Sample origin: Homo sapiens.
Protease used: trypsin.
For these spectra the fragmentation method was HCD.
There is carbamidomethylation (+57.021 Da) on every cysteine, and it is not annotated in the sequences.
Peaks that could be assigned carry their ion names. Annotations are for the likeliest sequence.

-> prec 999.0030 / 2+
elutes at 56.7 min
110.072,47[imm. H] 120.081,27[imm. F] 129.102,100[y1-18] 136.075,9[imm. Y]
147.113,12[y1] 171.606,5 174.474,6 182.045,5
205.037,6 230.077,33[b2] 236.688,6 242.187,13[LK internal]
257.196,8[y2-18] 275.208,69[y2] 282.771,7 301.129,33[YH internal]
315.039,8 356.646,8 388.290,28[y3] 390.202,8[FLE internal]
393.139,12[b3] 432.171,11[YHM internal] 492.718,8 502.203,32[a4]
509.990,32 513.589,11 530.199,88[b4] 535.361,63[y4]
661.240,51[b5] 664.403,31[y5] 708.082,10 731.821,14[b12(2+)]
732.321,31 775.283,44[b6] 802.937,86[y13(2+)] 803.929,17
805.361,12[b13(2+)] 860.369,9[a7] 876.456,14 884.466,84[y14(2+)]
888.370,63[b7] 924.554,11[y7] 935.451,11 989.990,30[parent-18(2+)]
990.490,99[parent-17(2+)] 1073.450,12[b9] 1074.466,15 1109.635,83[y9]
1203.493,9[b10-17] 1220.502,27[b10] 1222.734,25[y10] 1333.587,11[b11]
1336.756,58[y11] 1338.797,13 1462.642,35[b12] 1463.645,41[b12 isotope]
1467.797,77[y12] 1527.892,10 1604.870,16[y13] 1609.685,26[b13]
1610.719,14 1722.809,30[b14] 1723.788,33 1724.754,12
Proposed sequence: NDYHMNLGQFLEFLKK (prob. 99%)
Modified residues: none
Elemental formula: C92H137N23O25S
Theoretical neutral mass: 1995.9877 Da
Precursor mass error: +1.9 ppm
Matched intensity: 85%
Bond coverage: 13 of 15
Protein's organism: Homo sapiens
Observed mass: 1995.991 Da
Order taken from the database: N1-D2, G8-Q9